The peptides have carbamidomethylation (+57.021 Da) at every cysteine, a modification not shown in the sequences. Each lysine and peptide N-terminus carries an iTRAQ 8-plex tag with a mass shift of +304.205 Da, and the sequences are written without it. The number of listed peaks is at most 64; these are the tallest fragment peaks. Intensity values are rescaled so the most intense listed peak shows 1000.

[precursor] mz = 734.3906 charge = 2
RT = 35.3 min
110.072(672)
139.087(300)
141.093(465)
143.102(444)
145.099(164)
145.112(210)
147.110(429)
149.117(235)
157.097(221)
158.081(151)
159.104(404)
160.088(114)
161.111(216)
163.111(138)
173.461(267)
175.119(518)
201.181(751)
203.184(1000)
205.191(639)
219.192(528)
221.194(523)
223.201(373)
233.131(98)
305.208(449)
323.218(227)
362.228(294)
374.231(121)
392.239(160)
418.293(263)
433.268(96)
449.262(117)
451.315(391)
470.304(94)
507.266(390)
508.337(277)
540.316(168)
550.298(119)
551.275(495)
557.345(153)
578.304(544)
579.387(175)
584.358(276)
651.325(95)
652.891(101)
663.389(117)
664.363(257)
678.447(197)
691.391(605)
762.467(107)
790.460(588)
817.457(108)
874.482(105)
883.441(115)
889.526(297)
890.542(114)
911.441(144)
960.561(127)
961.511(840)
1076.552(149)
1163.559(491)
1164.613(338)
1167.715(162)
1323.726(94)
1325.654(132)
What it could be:
  SDSGPYPLTAR | strong
Modifications: only the fixed ones
Formula: C57[13C]7H102N17[15N]O21
Calculated mass: 1466.7672 Da
Precursor error: -0.4 ppm
Matched intensity: 16%
Bond coverage: 6 of 10
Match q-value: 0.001
Neutral mass: 1466.767 Da
What each peak is: 175.119 y1, 392.239 b1, 507.266 b2, 540.316 y5-NH3, 557.345 y5, 651.325 b4, 817.457 y7, 874.482 y8, 883.441 a6, 911.441 b6, 961.511 y9, 1076.552 y10

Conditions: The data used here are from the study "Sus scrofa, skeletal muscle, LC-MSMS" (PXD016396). The sample analysed here came from Sus scrofa domesticus. Muscle lysed in SDS/urea buffer with PMSF, reduced with TCEP, alkylated with iodoacetamide, trypsin digested, iTRAQ 8-plex labelled, pooled and fractionated; nano-LC-MS/MS on an Orbitrap instrument. Conditions of this sample: run type: fraction series; strain: Duroc x Landrace x Large White crossbred; material: longissimus dorsi skeletal muscle; multiplexed diets: control (1.31% lysine), lysine deficiency (0.83% lysine), lysine rescue, pooled reference; fraction: 12. The protease used was trypsin. Instrument: Orbitrap Fusion, HCD.